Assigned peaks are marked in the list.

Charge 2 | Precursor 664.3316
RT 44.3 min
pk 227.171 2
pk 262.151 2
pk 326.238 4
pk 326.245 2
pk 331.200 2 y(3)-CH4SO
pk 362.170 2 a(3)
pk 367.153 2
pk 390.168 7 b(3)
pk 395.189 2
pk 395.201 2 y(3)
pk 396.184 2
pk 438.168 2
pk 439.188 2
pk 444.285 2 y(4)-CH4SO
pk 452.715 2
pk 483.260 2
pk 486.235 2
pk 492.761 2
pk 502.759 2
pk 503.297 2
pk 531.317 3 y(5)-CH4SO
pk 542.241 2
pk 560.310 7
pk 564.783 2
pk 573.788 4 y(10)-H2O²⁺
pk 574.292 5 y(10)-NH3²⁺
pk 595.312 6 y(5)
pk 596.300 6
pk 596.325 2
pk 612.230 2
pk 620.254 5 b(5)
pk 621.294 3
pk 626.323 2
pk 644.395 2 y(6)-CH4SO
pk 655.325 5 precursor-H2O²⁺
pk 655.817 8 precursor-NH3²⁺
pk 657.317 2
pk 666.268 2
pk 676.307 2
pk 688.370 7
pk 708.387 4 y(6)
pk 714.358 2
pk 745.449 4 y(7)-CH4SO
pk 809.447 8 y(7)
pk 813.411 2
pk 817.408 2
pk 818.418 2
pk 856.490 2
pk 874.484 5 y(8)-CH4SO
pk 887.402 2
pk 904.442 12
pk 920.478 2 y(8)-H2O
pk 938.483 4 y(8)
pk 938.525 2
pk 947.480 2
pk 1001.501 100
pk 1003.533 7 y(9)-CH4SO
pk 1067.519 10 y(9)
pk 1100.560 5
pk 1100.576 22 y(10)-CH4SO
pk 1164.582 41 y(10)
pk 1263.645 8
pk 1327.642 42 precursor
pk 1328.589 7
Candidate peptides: {"YPEETLSLM[Oxidation]TK": "firm"}
Formula: C58H94N12O21S
Calculated monoisotopic mass: 1326.6377 Da
Precursor error: +8.2 ppm
Taxon: Homo sapiens

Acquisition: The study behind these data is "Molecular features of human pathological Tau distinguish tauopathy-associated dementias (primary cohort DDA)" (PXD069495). Organism: Homo sapiens. Experimental condition: material: cerebral cortex; clinical group: chronic traumatic encephalopathy; extract: sarkosyl-insoluble fraction. The proteins had been digested by trypsin. Spectrometer: timsTOF Pro.